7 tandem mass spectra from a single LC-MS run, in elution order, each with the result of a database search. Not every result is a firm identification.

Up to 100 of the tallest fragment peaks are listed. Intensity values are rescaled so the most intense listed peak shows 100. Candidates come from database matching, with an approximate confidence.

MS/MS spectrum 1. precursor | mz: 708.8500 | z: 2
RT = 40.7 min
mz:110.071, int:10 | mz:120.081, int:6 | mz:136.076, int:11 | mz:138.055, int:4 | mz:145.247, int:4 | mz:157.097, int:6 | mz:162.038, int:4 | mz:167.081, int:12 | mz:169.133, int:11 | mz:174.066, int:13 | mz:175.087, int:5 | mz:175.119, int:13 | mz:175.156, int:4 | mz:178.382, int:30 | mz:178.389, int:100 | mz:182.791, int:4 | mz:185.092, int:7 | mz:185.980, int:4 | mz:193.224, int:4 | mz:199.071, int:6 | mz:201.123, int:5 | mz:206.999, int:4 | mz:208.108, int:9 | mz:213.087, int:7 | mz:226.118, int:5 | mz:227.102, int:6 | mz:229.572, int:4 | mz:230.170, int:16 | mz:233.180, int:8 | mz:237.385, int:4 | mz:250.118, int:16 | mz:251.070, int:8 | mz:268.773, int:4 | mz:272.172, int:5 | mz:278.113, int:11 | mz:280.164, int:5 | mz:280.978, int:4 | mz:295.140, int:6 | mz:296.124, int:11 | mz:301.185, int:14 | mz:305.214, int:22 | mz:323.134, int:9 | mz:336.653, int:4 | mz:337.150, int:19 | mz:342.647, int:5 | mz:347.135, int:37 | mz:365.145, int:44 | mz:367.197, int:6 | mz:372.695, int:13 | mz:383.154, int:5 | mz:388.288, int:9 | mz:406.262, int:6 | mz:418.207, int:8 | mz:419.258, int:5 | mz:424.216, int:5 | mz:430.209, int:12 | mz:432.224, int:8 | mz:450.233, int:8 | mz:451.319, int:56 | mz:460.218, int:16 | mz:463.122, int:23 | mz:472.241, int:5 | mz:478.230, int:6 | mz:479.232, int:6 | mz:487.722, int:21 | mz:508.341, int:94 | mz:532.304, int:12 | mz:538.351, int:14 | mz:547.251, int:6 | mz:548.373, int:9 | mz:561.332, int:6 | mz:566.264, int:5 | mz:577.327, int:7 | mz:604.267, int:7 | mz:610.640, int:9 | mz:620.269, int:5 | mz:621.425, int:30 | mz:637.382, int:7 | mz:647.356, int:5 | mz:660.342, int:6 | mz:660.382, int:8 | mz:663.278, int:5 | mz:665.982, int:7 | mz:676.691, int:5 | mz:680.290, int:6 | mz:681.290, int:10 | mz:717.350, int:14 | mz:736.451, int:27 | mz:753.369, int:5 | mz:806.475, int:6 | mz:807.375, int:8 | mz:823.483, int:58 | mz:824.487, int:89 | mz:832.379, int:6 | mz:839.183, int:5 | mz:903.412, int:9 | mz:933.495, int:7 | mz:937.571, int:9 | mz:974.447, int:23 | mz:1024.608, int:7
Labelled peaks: y1 = 451.319, y2 = 508.341, y3 = 621.425, y4 = 736.451, y5 = 823.483, b2-H3PO4 = 199.071, b3-H3PO4 = 296.124, b4-H3PO4 = 383.154, b4-H2O = 463.122, tag ion = 305.214
Likeliest peptide: (ac)-SS(ph)PSLSDLGK(tmtpro) (confidence 0.85); or (ac)-S(ph)SPSLSDLGK(tmtpro) (confidence 0.15)
Elemental formula: C51[13C]7H99N12[15N]2O24P | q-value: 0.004

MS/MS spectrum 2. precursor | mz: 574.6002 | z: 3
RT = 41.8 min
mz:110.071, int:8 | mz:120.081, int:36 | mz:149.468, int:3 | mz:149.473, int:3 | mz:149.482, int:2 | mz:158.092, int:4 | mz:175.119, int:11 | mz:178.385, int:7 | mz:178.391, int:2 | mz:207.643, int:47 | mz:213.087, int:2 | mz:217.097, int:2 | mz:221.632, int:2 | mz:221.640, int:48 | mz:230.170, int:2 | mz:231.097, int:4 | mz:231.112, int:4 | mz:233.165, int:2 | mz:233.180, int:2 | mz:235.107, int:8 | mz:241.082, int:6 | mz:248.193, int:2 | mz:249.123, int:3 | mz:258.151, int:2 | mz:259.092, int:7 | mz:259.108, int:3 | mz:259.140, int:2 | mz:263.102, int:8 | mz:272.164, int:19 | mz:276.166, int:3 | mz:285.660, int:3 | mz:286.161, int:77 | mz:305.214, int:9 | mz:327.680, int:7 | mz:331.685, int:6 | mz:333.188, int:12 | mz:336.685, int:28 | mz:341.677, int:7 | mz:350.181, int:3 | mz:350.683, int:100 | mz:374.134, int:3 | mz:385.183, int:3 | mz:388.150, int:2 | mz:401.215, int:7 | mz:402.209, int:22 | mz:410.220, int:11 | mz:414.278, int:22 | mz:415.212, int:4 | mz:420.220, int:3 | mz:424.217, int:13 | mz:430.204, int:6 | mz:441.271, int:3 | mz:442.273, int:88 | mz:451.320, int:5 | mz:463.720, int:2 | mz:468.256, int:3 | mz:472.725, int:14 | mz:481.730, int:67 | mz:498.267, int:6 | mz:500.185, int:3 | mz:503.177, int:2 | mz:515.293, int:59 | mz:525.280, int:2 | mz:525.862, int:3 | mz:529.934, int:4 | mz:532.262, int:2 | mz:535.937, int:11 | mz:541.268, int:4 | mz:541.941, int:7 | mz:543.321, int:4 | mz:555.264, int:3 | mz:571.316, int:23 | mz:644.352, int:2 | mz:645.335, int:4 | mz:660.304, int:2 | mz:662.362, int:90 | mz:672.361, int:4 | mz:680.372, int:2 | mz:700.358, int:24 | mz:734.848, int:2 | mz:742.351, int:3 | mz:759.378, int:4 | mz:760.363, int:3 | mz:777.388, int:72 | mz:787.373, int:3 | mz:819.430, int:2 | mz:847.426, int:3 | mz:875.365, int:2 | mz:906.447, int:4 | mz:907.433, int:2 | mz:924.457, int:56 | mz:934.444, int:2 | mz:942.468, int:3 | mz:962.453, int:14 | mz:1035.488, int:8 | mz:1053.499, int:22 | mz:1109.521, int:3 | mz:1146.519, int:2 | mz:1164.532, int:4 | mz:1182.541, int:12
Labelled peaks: y1 = 175.119, y2 = 276.166, y3 = 333.188, y4 = 500.185, y7 = 875.365, b1 = 442.273, b1++ = 221.640, b2 = 571.316, b2++ = 286.161, b3 = 700.358, b3++ = 350.683, b4 = 847.426, b4++ = 424.217, b5 = 962.453, b5++ = 481.730, b6 = 1109.521, b6++ = 555.264, y1-NH3 = 158.092, y2-NH3 = 259.140, y4-H3PO4 = 402.209, y5-H3PO4 = 515.293, y6-H3PO4 = 662.362, y6-H3PO4++ = 331.685, y7-H3PO4 = 777.388, y8-H3PO4 = 924.457, y9-H3PO4 = 1053.499, y10-H3PO4 = 1182.541, b3-H2O++ = 341.677, b4-H2O++ = 415.212, b5-H2O++ = 472.725, a1 = 414.278, a2 = 543.321, a3 = 672.361, a4 = 819.430, parent-H3PO4+++ = 541.941, internal EE-CO = 231.097, internal FD-CO = 235.107, internal EE-H2O = 241.082, internal EE = 259.092, internal FD = 263.102, H immonium = 110.071, F immonium = 120.081, tag ion = 305.214
Likeliest peptide: (tmtpro)-HEEFDFIS(ph)GTR (confidence 0.99)
Elemental formula: C67[13C]7H110N17[15N]2O26P | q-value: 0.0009

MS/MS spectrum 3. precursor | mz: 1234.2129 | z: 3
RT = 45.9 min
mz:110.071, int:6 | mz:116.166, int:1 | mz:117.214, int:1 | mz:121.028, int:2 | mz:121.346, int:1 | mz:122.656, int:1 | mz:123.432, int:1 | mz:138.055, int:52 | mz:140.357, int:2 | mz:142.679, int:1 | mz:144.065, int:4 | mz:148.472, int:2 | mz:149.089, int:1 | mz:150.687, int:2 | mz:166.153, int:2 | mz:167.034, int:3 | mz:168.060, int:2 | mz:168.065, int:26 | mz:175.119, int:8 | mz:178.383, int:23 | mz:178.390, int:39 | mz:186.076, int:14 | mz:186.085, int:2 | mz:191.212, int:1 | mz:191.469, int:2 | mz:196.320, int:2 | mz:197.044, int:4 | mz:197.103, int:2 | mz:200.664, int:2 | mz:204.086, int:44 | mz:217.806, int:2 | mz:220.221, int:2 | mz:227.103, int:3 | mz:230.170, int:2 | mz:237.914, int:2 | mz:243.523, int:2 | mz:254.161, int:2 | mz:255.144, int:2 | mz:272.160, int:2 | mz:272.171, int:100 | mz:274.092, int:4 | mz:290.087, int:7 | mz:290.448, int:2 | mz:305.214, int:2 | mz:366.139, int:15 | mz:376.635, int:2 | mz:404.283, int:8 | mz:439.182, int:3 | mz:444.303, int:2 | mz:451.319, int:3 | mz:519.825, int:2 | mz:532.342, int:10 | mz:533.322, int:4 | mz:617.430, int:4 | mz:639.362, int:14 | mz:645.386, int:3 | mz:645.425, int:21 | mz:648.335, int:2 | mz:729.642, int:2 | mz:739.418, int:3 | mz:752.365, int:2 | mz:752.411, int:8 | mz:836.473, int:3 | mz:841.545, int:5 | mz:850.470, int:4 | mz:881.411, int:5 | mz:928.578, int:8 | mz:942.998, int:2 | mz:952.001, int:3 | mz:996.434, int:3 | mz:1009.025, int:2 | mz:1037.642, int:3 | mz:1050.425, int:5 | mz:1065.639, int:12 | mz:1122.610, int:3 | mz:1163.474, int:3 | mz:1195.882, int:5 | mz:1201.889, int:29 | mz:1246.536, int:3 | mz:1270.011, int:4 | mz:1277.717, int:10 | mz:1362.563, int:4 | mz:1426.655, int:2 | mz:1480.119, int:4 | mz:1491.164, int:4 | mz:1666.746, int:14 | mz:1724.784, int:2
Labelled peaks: y1 = 175.119, y2 = 272.171, y6 = 752.365, y7 = 881.411, y8 = 996.434, y10 = 1246.536, b1 = 404.283, b2 = 532.342, b3 = 645.425, b5 = 841.545, b6 = 928.578, b7 = 1065.639, b7++ = 533.322, b9 = 1277.717, b9++ = 639.362, b11++ = 752.411, b13++ = 850.470, y2-H2O = 254.161, y2-NH3 = 255.144, y18-H3PO4++ = 1050.425, y20-H3PO4++ = 1163.474, a3 = 617.430, a7 = 1037.642, internal PDPE = 439.182, H immonium = 110.071, tag ion = 305.214
Likeliest peptide: (tmtpro)-VQIPVSHPDPEPVS(ph)DNEDDSYDEEVHDPR (confidence 0.90); or (tmtpro)-VQIPVSHPDPEPVSDNEDDS(ph)YDEEVHDPR (confidence 0.05)
Elemental formula: C148[13C]7H232N39[15N]2O62P | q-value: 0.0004

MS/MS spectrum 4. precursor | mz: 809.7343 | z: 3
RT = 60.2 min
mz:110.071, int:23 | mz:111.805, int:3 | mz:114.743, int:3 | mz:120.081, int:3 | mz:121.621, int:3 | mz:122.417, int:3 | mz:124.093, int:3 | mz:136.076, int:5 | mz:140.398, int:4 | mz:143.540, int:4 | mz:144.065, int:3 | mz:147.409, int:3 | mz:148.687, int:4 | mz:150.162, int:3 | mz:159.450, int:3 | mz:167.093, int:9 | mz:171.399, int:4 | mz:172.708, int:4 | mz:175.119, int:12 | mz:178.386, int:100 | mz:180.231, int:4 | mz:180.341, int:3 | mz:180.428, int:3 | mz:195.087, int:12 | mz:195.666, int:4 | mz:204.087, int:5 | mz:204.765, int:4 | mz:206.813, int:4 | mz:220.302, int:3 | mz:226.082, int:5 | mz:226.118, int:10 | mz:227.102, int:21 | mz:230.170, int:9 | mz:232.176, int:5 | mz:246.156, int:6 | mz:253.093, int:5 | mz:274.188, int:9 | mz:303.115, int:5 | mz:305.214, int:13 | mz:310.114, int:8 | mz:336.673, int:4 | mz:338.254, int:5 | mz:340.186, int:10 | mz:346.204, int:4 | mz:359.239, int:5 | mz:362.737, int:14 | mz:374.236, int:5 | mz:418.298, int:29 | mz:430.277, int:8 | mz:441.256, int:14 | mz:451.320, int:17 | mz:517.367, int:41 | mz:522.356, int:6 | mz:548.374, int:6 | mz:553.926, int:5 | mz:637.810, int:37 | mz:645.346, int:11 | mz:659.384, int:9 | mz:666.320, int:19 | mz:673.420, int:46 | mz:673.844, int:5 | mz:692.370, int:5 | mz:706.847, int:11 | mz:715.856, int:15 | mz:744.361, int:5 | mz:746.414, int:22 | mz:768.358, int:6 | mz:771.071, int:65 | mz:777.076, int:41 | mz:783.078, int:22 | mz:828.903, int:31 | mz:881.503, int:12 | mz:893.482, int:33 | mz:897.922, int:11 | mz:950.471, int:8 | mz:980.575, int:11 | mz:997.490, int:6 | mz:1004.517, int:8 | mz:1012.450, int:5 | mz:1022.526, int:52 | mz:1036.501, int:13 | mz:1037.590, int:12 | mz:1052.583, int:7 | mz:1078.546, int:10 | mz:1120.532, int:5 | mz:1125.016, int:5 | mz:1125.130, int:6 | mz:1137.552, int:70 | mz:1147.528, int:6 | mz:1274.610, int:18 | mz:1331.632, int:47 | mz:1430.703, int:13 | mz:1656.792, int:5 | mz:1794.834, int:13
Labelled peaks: y1 = 175.119, y2 = 246.156, y3 = 359.239, y4 = 430.277, y6 = 659.384, y7 = 746.414, y8 = 893.482, y9 = 1022.526, y10 = 1137.552, y11 = 1274.610, y11++ = 637.810, y12 = 1331.632, y12++ = 666.320, y13 = 1430.703, y13++ = 715.856, y15 = 1656.792, y15++ = 828.903, b1 = 418.298, b2 = 517.367, b6 = 997.490, y9-H2O = 1004.517, y10-NH3 = 1120.532, y13-H2O++ = 706.847, b4-H3PO4 = 673.420, b7-H2O = 1078.546, b15-H3PO4++ = 950.471, parent-H3PO4+++ = 777.076, internal GH-CO = 167.093, internal GH = 195.087, internal PE = 227.102, internal HD = 253.093, internal GHD = 310.114, H immonium = 110.071, F immonium = 120.081, tag ion = 305.214
Likeliest peptide: (tmtpro)-LVSS(ph)PEVGHDEFSTQALAR (confidence 0.90); or (tmtpro)-LVS(ph)SPEVGHDEFSTQALAR (confidence 0.10)
Elemental formula: C96[13C]7H165N26[15N]2O37P | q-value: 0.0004

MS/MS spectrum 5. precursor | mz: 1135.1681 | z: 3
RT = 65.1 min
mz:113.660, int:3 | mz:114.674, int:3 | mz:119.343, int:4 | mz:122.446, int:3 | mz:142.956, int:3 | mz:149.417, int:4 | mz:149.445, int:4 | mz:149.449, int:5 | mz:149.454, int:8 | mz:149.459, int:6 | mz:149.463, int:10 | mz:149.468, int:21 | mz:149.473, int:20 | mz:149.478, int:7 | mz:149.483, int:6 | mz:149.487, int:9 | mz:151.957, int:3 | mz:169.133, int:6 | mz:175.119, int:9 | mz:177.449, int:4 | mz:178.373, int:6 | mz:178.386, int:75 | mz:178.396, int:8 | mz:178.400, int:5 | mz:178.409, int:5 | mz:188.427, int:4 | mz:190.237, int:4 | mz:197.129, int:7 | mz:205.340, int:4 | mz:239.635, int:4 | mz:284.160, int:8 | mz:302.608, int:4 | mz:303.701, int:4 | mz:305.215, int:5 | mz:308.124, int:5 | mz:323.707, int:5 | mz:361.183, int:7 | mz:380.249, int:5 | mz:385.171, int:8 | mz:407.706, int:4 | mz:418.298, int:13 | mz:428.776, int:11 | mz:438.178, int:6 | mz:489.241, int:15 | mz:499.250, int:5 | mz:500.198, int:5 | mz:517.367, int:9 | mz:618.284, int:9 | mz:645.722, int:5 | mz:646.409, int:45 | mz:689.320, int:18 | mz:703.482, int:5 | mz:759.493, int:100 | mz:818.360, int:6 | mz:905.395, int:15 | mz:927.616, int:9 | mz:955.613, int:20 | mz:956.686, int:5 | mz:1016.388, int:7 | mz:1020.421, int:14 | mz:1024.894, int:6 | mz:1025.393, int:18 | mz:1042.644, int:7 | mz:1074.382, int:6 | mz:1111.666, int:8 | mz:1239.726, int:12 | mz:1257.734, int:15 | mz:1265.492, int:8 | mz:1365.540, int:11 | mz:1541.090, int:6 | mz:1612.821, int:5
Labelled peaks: y1 = 175.119, y3 = 361.183, y4 = 489.241, y5 = 618.284, y6 = 689.320, y7 = 818.360, y8 = 905.395, y9 = 1020.421, y12 = 1365.540, b1 = 418.298, b2 = 517.367, b3 = 646.409, b4 = 759.493, b6 = 955.613, b7 = 1042.644, b9 = 1257.734, y19-H3PO4++ = 1024.894, b8-H2O = 1111.666, b9-H2O = 1239.726, a6 = 927.616, internal PV-CO = 169.133, internal PV = 197.129, internal PVS = 284.160, internal PSAE = 385.171, internal PVSSQ = 499.250, internal PSAED = 500.198, tag ion = 305.215
Likeliest peptide: (tmtpro)-LVELPVSSQPSAEDS(ph)DTEDDSEAEQGER (confidence 0.55); or (tmtpro)-LVELPVSSQPS(ph)AEDSDTEDDSEAEQGER (confidence 0.40)

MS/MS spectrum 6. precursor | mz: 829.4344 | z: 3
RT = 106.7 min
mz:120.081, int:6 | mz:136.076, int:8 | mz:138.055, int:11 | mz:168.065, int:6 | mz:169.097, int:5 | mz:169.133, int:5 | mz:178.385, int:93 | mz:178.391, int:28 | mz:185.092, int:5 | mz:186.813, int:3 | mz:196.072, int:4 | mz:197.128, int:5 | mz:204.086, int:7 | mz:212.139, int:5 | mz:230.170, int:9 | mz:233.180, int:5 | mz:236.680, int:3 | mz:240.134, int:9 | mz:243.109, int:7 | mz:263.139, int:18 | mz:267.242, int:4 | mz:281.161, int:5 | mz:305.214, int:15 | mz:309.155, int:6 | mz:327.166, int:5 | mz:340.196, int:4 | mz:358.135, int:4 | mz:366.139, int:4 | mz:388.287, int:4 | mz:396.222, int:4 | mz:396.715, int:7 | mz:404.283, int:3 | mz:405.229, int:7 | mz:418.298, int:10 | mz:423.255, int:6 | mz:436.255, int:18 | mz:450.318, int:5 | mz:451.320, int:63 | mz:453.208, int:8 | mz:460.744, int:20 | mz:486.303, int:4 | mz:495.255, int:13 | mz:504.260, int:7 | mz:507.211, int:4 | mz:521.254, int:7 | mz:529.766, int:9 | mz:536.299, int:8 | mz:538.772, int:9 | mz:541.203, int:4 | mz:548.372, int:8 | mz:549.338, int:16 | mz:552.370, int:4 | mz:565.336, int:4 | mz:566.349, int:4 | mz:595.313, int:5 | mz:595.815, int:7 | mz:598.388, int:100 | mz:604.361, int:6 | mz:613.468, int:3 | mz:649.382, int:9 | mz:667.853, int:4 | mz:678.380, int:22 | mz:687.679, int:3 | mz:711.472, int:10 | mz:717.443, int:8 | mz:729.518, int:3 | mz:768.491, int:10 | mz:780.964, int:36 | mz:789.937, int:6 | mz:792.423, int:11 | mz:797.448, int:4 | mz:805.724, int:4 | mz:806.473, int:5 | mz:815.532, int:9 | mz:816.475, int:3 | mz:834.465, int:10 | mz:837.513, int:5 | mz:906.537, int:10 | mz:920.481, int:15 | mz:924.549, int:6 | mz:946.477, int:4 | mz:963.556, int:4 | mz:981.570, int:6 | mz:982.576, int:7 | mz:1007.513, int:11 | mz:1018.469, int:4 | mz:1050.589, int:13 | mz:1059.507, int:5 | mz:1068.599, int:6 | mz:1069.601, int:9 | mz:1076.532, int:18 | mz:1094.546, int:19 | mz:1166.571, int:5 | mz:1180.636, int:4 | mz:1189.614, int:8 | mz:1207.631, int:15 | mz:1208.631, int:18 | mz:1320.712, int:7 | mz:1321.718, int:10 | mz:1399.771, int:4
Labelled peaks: y1 = 451.320, y2 = 598.388, y3 = 711.472, y4 = 768.491, y8 = 1166.571, b1 = 436.255, b2 = 549.338, b3 = 678.380, b4 = 792.423, b5 = 920.481, b6 = 1007.513, b7 = 1094.546, b8 = 1207.631, b9 = 1320.712, y5-H3PO4 = 837.513, y6-H3PO4 = 924.549, y7-H3PO4 = 981.570, y8-H3PO4 = 1068.599, b7-H2O = 1076.532, b8-H2O = 1189.614, F immonium = 120.081, tag ion = 305.214, y7-H3PO4 13C = 982.576, b8 13C = 1208.631, b9 13C = 1321.718
Likeliest peptide: (tmtpro)-MLENQSSLLSGSS(ph)GIFK(tmtpro) (confidence 0.80); or (tmtpro)-MLENQSSLLSGS(ph)SGIFK(tmtpro) (confidence 0.20)

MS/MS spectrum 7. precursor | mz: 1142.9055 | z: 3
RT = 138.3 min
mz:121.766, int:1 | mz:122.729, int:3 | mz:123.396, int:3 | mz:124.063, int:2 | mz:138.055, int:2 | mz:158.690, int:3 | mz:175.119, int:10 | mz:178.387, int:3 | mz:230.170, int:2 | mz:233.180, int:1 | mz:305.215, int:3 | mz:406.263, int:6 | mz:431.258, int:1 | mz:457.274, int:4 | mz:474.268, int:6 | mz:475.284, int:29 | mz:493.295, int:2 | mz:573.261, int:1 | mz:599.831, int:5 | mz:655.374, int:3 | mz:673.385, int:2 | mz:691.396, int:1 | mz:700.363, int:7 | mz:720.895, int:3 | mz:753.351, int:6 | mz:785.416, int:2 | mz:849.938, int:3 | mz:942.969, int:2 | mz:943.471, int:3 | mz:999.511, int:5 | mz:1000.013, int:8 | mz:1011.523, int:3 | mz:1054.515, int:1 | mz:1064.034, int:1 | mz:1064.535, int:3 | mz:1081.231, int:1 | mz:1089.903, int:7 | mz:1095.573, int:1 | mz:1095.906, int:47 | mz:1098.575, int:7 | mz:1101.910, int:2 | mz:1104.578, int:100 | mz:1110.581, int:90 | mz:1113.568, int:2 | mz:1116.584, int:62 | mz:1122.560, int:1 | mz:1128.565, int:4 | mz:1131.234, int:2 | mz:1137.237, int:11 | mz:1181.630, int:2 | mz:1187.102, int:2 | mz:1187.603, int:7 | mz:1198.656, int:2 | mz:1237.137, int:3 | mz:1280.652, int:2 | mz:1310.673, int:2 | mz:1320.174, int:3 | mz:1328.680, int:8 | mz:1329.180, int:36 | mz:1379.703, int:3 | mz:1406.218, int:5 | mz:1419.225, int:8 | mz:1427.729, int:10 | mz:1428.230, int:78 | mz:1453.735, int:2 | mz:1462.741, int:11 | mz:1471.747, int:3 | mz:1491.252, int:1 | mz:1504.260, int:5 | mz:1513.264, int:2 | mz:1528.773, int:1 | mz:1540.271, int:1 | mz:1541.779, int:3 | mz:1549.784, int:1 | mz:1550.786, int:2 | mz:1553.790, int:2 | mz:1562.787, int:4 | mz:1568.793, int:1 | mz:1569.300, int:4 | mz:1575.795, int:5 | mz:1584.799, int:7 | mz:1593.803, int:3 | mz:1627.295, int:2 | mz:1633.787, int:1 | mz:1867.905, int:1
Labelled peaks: y1 = 175.119, y4 = 474.268, y6 = 700.363, y11 = 1198.656, y11++ = 599.831, y13++ = 720.895, y14++ = 785.416, y15++ = 849.938, y17++ = 942.969, y18++ = 999.511, y19++ = 1064.034, y20++ = 1113.568, y21++ = 1187.102, y24++ = 1328.680, y26++ = 1427.729, b1 = 406.263, b2 = 573.261, b7 = 1054.515, y9-NH3 = 1011.523, y11-NH3 = 1181.630, y12-NH3 = 1310.673, y17-NH3 = 1867.905, y24-NH3++ = 1320.174, y26-NH3++ = 1419.225, b2-H3PO4 = 475.284, b4-H3PO4 = 673.385, b4-H2O = 753.351, b24-H3PO4++ = 1428.230, parent-NH3+++ = 1137.237, tag ion = 305.215, y17++ 13C = 943.471, y18++ 13C = 1000.013, y19++ 13C = 1064.535
Likeliest peptide: (tmtpro)-TS(ph)PTPSVFVELGEEELEAVTARPEAVER (confidence 0.90); or (tmtpro)-TSPT(ph)PSVFVELGEEELEAVTARPEAVER (confidence 0.05)
Elemental formula: C140[13C]7H238N35[15N]2O54P

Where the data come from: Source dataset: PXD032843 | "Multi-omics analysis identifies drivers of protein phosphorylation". Origin (species): Mus musculus. Urea lysis, reduction/alkylation, Lys-C/trypsin digestion, TMT16plex (heart, kidney) or TMT11plex (liver) labelling with pooled reference channel, Fe-NTA phosphopeptide enrichment; nanoLC on Orbitrap Eclipse/Lumos, SPS-MS3, FAIMS. Experimental condition: strain: Collaborative Cross strains (mixed in multiplex); material: kidney; treatment: fasted 6 hours; extract: Fe-NTA phosphopeptide enrichment; multiplexed samples: male and female mice of 58 Collaborative Cross strains plus pooled reference. The protease here was trypsin. The peptide ions were fragmented by HCD.